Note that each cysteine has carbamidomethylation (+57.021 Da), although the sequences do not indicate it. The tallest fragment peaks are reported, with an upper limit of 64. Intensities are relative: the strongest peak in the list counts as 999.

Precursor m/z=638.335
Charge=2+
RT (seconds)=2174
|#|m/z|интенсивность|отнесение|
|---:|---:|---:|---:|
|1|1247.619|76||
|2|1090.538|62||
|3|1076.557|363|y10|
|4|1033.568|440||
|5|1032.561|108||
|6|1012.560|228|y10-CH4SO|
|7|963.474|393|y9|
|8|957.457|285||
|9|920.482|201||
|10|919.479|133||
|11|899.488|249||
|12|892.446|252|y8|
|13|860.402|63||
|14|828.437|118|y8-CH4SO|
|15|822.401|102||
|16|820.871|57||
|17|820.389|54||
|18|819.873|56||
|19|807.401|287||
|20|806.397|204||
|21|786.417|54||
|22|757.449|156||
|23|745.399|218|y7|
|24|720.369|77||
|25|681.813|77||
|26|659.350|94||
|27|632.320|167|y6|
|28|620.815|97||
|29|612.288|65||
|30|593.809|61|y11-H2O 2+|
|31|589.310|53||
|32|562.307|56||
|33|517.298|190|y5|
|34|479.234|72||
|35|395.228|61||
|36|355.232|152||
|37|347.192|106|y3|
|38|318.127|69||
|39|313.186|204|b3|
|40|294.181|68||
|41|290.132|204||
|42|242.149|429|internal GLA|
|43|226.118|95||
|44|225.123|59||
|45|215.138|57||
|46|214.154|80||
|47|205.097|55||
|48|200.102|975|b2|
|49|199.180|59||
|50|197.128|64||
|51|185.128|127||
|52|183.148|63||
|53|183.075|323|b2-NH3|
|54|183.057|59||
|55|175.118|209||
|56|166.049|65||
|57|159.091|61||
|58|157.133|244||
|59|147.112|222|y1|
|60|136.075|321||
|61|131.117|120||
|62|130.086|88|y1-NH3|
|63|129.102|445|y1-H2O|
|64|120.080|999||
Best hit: AQLAM[Oxidation]LDGLAEK
Reliability: 0.99
Mods: oxidation on M5 | Chemical formula: C54H94N14O19S | Calculated mass: 1274.6540 Da | From protein: N-alpha-acetyltransferase 16, NatA auxiliary subunit (hpo-29, Q8WTL6) | Residues: 281-292 | Observed mass: 1274.655 Da | Order not fixed by the main ion series: A1-Q2, G8-L9, A10-E11

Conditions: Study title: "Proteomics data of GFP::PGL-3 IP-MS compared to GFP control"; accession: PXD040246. Species: Caenorhabditis elegans. For digestion, trypsin was used. Run on Orbitrap Exploris 480, fragmented with HCD.